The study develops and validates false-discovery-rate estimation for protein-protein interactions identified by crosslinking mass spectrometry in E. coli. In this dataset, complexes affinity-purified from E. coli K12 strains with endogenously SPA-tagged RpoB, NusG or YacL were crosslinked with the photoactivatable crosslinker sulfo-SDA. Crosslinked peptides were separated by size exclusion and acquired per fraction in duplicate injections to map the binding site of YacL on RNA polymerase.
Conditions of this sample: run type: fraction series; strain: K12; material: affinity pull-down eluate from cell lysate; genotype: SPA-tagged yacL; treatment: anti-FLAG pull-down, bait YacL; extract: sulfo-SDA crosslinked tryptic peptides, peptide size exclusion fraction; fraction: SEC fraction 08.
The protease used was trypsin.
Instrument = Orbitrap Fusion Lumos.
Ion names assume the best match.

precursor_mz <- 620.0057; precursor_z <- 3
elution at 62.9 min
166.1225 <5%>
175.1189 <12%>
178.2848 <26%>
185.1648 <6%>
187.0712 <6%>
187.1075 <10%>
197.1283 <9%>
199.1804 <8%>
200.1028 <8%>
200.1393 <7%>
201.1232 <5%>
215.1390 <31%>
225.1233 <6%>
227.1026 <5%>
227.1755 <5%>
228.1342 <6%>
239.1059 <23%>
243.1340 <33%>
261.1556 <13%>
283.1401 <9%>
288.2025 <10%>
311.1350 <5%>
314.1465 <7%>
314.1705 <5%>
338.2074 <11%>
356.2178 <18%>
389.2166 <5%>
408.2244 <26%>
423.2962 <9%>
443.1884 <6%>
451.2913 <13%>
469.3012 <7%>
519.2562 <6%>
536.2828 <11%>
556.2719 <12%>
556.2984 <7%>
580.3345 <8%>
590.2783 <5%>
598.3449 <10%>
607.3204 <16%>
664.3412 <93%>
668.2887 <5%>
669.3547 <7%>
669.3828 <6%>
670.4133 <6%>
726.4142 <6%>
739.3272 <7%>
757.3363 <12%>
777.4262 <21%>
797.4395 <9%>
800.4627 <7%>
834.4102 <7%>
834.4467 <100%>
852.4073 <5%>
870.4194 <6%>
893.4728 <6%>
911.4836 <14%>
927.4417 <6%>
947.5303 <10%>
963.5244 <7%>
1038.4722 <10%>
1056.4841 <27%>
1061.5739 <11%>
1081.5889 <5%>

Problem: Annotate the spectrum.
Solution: y3 = 261.1556, y4 = 408.2244, y5 = 536.2828, y6 = 607.3204, y7 = 664.3412, y8 = 777.4262, y8 2+ = 389.2166, y9 = 834.4467, y10 = 947.5303, y11 = 1061.5739, b2 = 243.1340, b3 = 356.2178, b4 = 469.3012, b5 = 598.3449, b6 = 669.3828, b7 = 797.4395, b8 = 911.4836, b10 = 1081.5889, y2-NH3 = 187.1075, y5-NH3 = 519.2562, b2-H2O = 225.1233, b3-H2O = 338.2074, b4-H2O = 451.2913, b5-H2O = 580.3345, b8-H2O = 893.4728, a2 = 215.1390, LL-CO internal = 199.1804, AQ internal = 200.1028, NL-CO internal = 200.1393, LL internal = 227.1755, NL internal = 228.1342, AQN internal = 314.1465, IEA internal = 314.1705, EAQN internal = 443.1884

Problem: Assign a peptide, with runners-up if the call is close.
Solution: ELLIEAQNLGLGAQFGGK - 0.99